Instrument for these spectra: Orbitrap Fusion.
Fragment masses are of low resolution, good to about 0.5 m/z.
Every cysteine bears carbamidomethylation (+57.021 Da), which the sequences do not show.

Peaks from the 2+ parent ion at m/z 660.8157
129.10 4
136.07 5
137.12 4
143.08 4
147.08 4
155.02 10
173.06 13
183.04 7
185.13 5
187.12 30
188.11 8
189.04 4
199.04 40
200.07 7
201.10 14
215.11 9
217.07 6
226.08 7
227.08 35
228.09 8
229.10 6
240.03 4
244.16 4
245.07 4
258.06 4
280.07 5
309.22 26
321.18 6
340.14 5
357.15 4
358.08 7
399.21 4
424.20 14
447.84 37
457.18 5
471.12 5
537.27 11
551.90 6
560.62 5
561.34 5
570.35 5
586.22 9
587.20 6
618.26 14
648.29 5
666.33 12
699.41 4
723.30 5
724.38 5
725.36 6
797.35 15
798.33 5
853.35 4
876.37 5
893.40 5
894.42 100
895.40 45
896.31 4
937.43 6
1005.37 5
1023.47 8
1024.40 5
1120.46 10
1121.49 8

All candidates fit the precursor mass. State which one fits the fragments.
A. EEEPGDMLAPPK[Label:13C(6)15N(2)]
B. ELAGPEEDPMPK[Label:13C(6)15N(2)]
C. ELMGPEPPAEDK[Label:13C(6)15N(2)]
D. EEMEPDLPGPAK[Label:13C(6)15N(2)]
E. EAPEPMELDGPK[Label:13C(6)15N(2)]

E, which is EAPEPMELDGPK[Label:13C(6)15N(2)].

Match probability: 99%
Labelled peaks:
155.02,y1
173.06,a2
183.04,b2-H2O
201.10,b2
280.07,b3-H2O
309.22,y3
424.20,y4
447.84,y8²⁺
537.27,y5
648.29,y6-H2O
666.33,y6
797.35,y7
798.33,y7 13C
876.37,y8-H2O
894.42,y8
895.40,y8 13C
1005.37,y9-H2O
1023.47,y9
1024.40,y9 13C
1120.46,y10
1121.49,y10 13C